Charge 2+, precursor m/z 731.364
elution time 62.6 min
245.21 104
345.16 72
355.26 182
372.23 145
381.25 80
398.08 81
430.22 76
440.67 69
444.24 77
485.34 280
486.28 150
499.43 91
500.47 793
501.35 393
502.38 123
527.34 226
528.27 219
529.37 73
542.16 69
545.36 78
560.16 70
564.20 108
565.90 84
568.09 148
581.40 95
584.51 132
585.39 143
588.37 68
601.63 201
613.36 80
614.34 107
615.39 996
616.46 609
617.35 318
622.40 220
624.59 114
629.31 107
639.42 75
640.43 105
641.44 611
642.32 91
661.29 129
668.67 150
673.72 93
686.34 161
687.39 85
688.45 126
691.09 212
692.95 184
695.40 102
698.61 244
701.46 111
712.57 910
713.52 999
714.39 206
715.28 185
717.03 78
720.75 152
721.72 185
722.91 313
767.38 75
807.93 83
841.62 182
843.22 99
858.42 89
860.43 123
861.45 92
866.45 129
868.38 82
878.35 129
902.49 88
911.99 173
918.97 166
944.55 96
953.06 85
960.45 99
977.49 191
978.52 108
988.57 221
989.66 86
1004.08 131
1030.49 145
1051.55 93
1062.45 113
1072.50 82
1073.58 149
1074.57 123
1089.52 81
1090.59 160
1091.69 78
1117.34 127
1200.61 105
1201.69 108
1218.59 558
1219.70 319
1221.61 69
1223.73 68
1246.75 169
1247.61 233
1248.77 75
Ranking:
1. TNEEFQEVLQPK	firm
Chemical formula: C64H100N16O23 | Theoretical neutral mass: 1460.7147 Da | Explained intensity: 26% | Bonds covered: 9 of 11 | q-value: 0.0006 | Protein: Polyketide synthase PksJ (pksJ, P40806) | Position in protein: 2950-2961 | Organism: Bacillus subtilis
Peak annotations:
713.52,y6
1218.59,b10
1219.70,b10 isotope
485.34,y4
988.57,y8
714.39,y6 isotope
977.49,b8
355.26,y3-NH3
841.62,y7
1246.75,y10
1090.59,b9
372.23,y3
584.51,y5
878.35,b7
860.43,b7-H2O
978.52,b8 isotope
1200.61,b10-H2O
695.40,y6-H2O
960.45,b8-NH3
989.66,y8 isotope
1072.50,b9-H2O
1091.69,b9 isotope
345.16,b3

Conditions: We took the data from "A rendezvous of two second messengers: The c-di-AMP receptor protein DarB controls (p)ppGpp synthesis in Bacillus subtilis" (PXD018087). Source species: Bacillus subtilis subsp. subtilis str. 168. The study sought binding partners of the c-di-AMP receptor protein DarB in Bacillus subtilis. His-tagged DarB immobilised on a Ni-NTA column was incubated with B. subtilis crude extract, with an empty vector column as control. In vivo, Strep-tagged DarB or an empty vector was enriched from cells grown at low or high potassium, and co-eluting proteins were identified by LC-MS/MS of gel bands. Sample details: strain: 168; material: affinity pull-down eluate; extract: SDS-PAGE gel band, in-gel trypsin digest. The enzyme used for digestion was trypsin. The experiment used CID for fragmentation. The fragment scans are low resolution (about ±0.5 m/z).